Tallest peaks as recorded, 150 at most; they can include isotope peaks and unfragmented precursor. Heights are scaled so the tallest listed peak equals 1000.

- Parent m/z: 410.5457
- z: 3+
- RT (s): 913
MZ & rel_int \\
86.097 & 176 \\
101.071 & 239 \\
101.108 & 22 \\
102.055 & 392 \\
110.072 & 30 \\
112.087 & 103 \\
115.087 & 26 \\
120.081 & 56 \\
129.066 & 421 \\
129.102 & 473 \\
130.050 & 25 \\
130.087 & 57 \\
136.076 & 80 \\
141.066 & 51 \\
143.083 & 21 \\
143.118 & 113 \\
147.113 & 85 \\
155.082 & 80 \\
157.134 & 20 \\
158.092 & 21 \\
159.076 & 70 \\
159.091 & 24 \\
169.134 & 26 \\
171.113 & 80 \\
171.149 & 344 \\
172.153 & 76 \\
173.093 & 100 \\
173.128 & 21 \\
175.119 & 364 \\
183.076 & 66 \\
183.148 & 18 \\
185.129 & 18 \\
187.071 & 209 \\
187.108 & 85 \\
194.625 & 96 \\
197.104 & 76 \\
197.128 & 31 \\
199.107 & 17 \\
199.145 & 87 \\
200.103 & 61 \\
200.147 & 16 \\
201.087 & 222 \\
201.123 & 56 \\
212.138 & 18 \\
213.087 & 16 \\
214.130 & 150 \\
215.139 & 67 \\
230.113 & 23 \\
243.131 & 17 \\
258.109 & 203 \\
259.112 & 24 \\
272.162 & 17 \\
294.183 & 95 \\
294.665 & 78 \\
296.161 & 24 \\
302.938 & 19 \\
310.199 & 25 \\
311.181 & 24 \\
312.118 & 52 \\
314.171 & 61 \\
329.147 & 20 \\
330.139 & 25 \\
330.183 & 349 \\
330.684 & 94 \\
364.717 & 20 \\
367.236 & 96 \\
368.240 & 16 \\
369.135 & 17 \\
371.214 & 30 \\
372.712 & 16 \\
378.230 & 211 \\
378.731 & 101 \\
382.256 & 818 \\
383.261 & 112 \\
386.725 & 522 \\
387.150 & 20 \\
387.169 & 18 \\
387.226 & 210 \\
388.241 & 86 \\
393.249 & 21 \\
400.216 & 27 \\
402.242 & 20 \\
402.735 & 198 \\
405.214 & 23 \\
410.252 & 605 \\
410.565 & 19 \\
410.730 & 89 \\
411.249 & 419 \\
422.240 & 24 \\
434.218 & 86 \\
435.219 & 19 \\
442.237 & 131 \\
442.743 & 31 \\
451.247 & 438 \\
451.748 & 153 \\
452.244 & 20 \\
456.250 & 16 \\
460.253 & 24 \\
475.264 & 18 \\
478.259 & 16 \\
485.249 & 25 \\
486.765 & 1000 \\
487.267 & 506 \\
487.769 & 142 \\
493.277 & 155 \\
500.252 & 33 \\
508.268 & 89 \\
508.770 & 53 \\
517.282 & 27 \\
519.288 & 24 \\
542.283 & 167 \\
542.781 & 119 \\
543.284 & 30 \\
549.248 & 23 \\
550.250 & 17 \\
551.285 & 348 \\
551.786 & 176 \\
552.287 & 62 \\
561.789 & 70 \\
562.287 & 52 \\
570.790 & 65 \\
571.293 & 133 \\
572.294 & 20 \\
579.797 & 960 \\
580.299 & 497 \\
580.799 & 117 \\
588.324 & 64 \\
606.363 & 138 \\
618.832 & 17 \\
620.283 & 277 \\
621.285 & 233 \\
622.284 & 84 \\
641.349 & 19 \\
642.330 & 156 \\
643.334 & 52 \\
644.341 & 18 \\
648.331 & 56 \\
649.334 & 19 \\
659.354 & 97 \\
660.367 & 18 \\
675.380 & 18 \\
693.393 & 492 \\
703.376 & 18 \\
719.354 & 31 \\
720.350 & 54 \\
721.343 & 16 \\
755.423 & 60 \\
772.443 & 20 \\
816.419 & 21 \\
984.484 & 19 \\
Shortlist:
1. AGEAEIAAEGRR (prob. 99%)
Formula: C49H84N18O19; Calculated monoisotopic mass: 1228.6160 Da; Matched intensity: 57%; Bond coverage: 10 of 11; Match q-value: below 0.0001; Source protein: Aminopeptidase N (FRAAL1606, Q0RQB5); Protein positions: 723-734; Protein's organism: Frankia alni; Measured neutral mass: 1228.615 Da
Peaks accounted for: 486.765 is y9^2; 579.797 is y11^2; 386.725 is y7^2; 487.267 is y9^2 isotope; 580.299 is y11^2 isotope; 451.247 is y8^2; 129.066 is b2; 102.055 is imm(E); 175.119 is y1; 330.183 is y6^2; 551.285 is y10^2; 101.071 is a2; 201.087 is EA internal; 387.226 is y7^2 isotope; 187.071 is GE internal; 258.109 is b3; 551.786 is y10^2 isotope; 86.097 is imm(L/I); 542.283 is y10-18^2; 642.330 is y6-17; 451.748 is y8^2 isotope; 214.130 is GR internal; 487.769 is y9^2 2nd isotope; 571.293 is y5-17; 442.237 is y8-18^2; 542.781 is y10-18^2 isotope; 580.799 is y11^2 2nd isotope; 112.087 is imm(R-17); 173.093 is EA-28 internal; 659.354 is y6; 194.625 is y3^2; 330.684 is y6^2 isotope; 388.241 is y3; 294.665 is y5^2; 159.076 is GE-28 internal; 183.076 is EA-18 internal; 570.790 is y11-18^2; 588.324 is y5; 552.287 is y10^2 2nd isotope; 314.171 is AEI internal; 755.423 is y7-17; 643.334 is y6-17 isotope; 442.743 is y8-18^2 isotope; 543.284 is y10-18^2 2nd isotope; 371.214 is y3-17; 517.282 is y4; 115.087 is AA-28 internal; 296.161 is AEI-18 internal; 259.112 is b3 isotope; 230.113 is a3; 143.083 is AA internal; 158.092 is y1-17; 157.134 is IA-28 internal; 772.443 is y7; 572.294 is y5-17 isotope; 387.150 is GEAE internal; 329.147 is b4; 641.349 is y6-18; 644.341 is y6-17 2nd isotope; 185.129 is IA internal
Apparently also in the isolation window: KSIAQFK [z=2] - 147.113 is y1; 294.183 is y2; 422.240 is y3; 493.277 is y4; 606.363 is y5; 675.380 is b6; 693.393 is y6

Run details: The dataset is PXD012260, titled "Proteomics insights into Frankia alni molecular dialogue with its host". The sample was prepared from Frankia alni ACN14a. The digest was prepared with trypsin. Which instrument? Q Exactive.